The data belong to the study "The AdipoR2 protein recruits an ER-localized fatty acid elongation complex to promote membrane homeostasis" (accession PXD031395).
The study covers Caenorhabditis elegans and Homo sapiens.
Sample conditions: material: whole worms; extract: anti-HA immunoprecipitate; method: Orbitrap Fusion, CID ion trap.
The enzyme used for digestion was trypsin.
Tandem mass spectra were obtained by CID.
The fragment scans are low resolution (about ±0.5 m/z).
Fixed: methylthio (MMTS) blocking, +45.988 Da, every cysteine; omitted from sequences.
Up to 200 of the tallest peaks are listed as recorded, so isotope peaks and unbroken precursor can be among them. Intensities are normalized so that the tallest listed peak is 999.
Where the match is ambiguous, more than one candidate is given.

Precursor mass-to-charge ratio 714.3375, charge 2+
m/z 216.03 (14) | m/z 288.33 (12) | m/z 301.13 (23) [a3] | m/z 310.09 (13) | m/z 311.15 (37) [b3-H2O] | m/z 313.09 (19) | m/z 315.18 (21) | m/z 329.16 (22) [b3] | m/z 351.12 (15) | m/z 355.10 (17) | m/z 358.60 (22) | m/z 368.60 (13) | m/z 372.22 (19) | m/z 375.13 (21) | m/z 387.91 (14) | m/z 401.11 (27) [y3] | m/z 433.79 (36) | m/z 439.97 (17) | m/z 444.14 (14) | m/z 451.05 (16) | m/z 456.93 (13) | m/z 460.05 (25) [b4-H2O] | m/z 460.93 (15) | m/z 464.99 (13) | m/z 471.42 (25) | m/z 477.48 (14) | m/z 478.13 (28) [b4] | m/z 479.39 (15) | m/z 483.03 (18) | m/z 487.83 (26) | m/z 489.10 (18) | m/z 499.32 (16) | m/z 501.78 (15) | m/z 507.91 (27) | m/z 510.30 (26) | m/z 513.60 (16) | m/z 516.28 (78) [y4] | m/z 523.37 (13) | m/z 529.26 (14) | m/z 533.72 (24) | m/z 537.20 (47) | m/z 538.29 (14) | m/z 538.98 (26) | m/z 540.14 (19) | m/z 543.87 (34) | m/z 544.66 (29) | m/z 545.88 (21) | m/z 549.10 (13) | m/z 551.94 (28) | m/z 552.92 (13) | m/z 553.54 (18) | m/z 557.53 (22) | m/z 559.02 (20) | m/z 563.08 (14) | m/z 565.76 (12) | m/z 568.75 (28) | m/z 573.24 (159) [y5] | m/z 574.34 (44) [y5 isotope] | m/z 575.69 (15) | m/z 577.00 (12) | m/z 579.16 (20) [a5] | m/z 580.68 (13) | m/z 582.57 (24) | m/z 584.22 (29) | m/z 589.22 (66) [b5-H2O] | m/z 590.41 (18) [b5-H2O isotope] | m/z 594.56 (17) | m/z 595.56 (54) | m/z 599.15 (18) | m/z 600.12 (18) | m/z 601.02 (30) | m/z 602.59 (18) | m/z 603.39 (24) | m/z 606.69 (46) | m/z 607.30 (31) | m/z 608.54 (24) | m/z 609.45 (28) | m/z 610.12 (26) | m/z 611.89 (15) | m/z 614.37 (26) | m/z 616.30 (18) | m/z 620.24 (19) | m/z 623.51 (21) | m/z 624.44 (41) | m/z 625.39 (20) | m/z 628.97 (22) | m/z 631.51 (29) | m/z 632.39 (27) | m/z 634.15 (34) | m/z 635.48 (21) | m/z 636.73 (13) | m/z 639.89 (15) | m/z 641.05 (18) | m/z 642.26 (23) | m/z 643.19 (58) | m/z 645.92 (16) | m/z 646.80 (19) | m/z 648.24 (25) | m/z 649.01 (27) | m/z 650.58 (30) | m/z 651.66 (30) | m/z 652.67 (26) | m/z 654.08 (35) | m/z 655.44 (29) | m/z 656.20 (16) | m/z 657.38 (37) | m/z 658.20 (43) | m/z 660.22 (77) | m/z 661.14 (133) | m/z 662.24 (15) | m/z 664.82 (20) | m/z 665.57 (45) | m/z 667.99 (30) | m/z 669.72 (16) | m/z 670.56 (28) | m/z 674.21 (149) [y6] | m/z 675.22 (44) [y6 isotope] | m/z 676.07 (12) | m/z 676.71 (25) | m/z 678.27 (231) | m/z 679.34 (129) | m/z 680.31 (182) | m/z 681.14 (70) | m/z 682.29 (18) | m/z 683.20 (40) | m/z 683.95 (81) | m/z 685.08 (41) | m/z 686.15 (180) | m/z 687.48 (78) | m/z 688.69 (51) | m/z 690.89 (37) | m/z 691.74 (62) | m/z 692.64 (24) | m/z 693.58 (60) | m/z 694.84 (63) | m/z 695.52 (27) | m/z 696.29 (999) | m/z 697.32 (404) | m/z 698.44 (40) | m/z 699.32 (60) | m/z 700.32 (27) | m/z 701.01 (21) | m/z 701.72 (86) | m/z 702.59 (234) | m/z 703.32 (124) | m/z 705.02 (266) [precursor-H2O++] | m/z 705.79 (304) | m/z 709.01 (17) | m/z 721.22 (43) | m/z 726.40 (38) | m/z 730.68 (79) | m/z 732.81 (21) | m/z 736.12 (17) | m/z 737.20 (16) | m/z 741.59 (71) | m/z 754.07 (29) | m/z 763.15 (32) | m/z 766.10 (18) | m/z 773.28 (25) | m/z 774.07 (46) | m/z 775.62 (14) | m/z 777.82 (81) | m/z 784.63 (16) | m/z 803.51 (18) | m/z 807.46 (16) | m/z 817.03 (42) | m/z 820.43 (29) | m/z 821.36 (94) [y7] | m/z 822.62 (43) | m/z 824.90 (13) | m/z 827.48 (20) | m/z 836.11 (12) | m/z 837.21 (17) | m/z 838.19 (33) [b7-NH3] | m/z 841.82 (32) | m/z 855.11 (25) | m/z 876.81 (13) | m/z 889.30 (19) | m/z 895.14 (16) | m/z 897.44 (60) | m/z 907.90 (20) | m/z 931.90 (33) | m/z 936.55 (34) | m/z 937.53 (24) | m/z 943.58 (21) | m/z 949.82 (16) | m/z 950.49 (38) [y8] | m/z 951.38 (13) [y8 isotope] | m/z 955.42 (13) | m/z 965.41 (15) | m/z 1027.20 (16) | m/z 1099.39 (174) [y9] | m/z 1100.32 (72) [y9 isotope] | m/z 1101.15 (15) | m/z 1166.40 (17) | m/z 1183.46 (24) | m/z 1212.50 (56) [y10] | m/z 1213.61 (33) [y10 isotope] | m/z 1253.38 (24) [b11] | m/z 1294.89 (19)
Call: NTICEFTGDILR (confidence 0.99)
Mods: only the fixed ones; Share of listed intensity explained: 17%; Backbone bonds with an ion: 9 of 11; From protein: V-type proton ATPase subunit B 1 (vha-12, Q19626); Protein positions: 91-102; Organism: Caenorhabditis elegans; Precursor neutral mass: 1426.660 Da